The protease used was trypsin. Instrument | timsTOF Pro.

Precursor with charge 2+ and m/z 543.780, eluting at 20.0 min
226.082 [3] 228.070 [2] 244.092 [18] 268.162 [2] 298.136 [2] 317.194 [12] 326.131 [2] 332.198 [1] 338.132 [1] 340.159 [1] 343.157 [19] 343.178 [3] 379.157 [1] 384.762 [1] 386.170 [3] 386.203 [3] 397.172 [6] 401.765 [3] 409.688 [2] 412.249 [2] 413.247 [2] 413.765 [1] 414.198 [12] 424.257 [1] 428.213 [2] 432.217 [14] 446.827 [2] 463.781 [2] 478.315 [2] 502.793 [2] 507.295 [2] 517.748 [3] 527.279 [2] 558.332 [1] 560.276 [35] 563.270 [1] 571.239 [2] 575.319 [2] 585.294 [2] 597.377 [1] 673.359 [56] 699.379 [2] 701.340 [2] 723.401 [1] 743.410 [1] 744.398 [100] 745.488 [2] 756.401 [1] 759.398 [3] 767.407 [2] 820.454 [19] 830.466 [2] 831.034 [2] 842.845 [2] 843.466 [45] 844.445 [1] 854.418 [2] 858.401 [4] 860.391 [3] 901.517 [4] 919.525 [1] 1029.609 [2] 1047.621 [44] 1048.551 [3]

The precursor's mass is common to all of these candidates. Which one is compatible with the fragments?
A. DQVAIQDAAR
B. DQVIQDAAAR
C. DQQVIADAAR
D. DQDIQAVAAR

Option A. Number of matched b and y ions: 10 for A, 5 for B, 4 for C and 3 for D.

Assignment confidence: 99%
Interpreted peaks:
226.082	b2-H2O
244.092	b2
317.194	y3
326.131	b3-NH3
343.157	b3
386.203	a4
397.172	b4-NH3
414.198	b4
428.213	int AIQD
432.217	y4
527.279	b5
560.276	y5
673.359	y6
744.398	y7
843.466	y8